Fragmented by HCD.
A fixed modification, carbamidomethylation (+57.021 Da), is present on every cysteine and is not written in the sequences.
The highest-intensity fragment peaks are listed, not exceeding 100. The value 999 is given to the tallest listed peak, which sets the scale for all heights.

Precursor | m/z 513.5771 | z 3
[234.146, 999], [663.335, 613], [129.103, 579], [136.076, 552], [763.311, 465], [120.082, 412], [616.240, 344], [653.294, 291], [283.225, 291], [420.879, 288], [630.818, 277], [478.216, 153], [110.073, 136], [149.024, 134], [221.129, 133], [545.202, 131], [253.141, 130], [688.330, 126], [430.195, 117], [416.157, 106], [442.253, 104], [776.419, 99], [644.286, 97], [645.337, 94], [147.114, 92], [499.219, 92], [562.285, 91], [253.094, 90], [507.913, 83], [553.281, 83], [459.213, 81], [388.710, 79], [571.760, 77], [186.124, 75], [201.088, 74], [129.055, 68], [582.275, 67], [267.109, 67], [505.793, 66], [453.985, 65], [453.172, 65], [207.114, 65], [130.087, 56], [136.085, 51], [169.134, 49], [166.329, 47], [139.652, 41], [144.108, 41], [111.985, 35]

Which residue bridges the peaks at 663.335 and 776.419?
It works out to 113.084, which fits leucine or isoleucine (L/I) (residue mass 113.084).

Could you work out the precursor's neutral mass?
1537.709 Da = 3 × (m/z − 1.00728).

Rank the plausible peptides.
{"YDHEAFLGKEDSK": 0.99}

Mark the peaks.
234.15: y2; 663.34: y6; 129.10: y1-H2O; 136.08: imm Y; 763.31: b6; 120.08: imm F; 616.24: b5; 653.29: b11^2; 420.88: y11^3; 630.82: y11^2; 478.22: y4; 110.07: imm H; 545.20: b4; 688.33: y12^2; 430.20: int(GKED); 416.16: b3; 776.42: y7; 644.29: b11-H2O^2; 147.11: y1; 562.29: y10^2; 253.09: int(DH); 553.28: y10-H2O^2; 388.71: y7^2; 186.12: int(GK); 201.09: int(EA); 267.11: int(HE); 453.17: int(DHEA); 130.09: y1-NH3